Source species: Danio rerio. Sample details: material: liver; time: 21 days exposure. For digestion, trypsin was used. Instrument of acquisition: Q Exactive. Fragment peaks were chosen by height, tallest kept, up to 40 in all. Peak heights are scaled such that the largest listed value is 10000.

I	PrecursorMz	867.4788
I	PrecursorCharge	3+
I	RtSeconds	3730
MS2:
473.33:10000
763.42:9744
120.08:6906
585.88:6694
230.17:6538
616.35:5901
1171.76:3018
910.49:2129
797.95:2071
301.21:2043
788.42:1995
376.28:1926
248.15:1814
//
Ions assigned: 376.28: y1 +K(+229.16); 473.33: y2 +P; 585.88: y7 2+; 301.21: b1 +(+229.16)-A; 616.35: b4 +VSE; 763.42: b5 +F; 910.49: b6 +F; 120.08: immonium F; 230.17: tag ion
Peptide call: (+229.16)-AVSEFFSSSC(+57.02)VPGVSK(+229.16)PK(+229.16) [fairly high, 90%]
PTMs: a TMT 6/10/11-plex tag on the N-terminus, carbamidomethylation on C10, a TMT 6/10/11-plex tag on K16 and a TMT 6/10/11-plex tag on K18; Monoisotopic mass: 2599.4288 Da; Precursor mass error: -5.5 ppm; Explained intensity: 85%; Cleavages seen: 7 of 17; Observed mass: 2599.415 Da; Order taken from the database: V2-E4, S7-V11, P12-K16